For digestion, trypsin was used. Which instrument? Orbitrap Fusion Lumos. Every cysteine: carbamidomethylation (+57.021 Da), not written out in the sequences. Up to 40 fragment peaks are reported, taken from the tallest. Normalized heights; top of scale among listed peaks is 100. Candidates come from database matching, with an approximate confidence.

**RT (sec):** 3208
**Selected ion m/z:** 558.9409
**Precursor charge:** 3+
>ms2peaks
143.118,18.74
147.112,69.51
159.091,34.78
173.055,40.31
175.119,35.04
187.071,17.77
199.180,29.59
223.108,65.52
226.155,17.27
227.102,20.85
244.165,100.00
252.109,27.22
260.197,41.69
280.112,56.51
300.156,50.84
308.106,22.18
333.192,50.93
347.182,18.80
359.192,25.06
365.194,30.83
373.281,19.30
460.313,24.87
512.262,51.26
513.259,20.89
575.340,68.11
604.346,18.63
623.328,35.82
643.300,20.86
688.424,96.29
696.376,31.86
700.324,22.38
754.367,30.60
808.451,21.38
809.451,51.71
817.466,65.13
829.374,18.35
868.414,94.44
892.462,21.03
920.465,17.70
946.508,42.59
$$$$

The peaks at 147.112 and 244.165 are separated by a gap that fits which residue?
The step is 97.053; proline (P) has residue mass 97.053 and matches it.

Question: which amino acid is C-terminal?
Lysine, symbol K.

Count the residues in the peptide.
14 residues.

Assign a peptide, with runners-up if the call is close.
HNLFMGENQFNVPK
Match confidence: high
Other possibilities: none found

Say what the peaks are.
y1 = 147.112 | y2-H2O = 226.155 | y2 = 244.165 | b2 = 252.109 | b3-H2O = 347.182 | b3 = 365.194 | b4 = 512.262 | y5 = 604.346 | b5 = 643.300 | b6 = 700.324 | b7 = 829.374
Probably mixed in: GDEELDSLIK, charge 2, m/z 559.78; its peaks: b2 = 173.055 | y2 = 260.197 | y3 = 373.281 | y4 = 460.313 | y5 = 575.340 | y6 = 688.424 | y7 = 817.466 | y8 = 946.508